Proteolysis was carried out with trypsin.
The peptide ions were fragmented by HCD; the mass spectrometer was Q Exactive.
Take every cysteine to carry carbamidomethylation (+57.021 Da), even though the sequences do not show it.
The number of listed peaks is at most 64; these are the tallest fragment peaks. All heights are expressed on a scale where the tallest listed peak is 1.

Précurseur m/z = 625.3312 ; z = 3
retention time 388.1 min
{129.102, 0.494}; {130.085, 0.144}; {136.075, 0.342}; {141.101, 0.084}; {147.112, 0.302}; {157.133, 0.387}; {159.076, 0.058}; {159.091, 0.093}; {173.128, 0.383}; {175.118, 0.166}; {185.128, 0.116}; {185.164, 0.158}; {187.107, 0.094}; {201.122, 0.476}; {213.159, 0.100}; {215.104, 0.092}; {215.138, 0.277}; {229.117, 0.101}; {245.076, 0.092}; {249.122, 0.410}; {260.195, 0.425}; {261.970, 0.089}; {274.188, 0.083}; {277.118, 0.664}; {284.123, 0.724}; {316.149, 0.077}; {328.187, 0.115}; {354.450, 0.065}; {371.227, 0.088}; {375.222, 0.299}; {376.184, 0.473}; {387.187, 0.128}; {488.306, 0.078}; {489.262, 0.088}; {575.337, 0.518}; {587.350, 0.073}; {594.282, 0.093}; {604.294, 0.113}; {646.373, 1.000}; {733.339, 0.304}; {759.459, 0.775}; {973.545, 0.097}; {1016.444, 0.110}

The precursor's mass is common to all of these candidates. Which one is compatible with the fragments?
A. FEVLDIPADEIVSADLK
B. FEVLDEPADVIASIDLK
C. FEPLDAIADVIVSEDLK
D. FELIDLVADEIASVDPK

Choose B, FEVLDEPADVIASIDLK.

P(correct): 0.99
Interpreted peaks: [(129.102, "y1-H2O"), (130.085, "y1-NH3"), (147.112, "y1"), (157.133, "internal-IA-CO"), (159.076, "internal-AS"), (173.128, "internal-SI-CO"), (185.128, "internal-IA"), (185.164, "internal-VL-CO"), (201.122, "internal-SI"), (213.159, "internal-VL"), (229.117, "internal-EV"), (245.076, "internal-DE"), (249.122, "a2"), (260.195, "y2"), (277.118, "b2"), (284.123, "internal-PAD"), (316.149, "internal-SID"), (328.187, "internal-VLD"), (371.227, "y7-H2O(2+)"), (375.222, "y3"), (376.184, "b3"), (387.187, "internal-ASID"), (488.306, "y4"), (575.337, "y5"), (604.294, "b5"), (646.373, "y6"), (733.339, "b6"), (759.459, "y7"), (973.545, "y9"), (1016.444, "b9")]